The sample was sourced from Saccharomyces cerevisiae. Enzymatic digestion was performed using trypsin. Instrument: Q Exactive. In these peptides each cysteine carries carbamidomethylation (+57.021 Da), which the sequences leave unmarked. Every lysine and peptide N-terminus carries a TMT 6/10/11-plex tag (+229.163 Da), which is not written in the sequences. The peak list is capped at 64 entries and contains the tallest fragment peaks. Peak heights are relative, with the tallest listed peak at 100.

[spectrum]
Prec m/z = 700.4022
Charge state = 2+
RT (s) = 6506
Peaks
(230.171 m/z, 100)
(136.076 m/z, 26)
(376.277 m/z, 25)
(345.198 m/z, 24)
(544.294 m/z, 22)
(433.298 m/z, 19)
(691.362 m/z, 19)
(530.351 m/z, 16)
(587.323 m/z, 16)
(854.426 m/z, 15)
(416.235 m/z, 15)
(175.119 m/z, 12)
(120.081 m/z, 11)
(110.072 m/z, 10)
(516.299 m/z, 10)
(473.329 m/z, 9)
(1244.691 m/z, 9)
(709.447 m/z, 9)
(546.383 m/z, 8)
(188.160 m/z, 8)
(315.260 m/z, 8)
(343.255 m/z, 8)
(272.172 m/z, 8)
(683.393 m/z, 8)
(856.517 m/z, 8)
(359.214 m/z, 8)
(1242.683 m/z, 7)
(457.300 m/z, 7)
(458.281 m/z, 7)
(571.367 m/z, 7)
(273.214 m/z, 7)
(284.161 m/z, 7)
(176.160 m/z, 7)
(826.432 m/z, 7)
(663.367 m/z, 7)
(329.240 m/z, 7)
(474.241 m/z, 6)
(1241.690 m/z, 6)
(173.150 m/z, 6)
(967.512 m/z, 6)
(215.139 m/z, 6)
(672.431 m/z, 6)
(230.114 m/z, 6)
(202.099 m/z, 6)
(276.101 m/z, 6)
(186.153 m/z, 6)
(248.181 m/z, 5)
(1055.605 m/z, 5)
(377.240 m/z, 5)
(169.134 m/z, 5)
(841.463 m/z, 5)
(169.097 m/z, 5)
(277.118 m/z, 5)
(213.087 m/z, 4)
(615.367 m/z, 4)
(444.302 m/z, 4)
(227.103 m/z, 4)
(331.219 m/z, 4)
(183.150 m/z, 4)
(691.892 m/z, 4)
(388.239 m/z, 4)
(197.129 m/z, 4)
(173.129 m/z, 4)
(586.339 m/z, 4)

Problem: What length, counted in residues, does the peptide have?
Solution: Length: 8 residues.

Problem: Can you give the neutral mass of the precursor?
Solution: Evaluating 2 × (m/z − 1.00728) gives 1398.790 Da.

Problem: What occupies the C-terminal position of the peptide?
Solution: Lysine, written K.

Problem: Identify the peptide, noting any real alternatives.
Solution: DAQFYLGK [firm]

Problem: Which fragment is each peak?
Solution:
120.081	imm F
136.076	imm Y
230.171	cleaved tag
345.198	b1
376.277	y1
388.239	a2
416.235	b2
433.298	y2
516.299	a3
544.294	b3
546.383	y3
663.367	a4
691.362	b4
691.892	precursor-NH3^2
709.447	y4
826.432	a5
854.426	b5
856.517	y5
967.512	b6
1055.605	y7

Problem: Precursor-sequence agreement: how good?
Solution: A theoretical m/z of 700.4029 puts the error at -1.0 ppm.

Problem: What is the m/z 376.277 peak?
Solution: Assignment for m/z 376.277: y1, i.e. the last residue (K), charge 1+.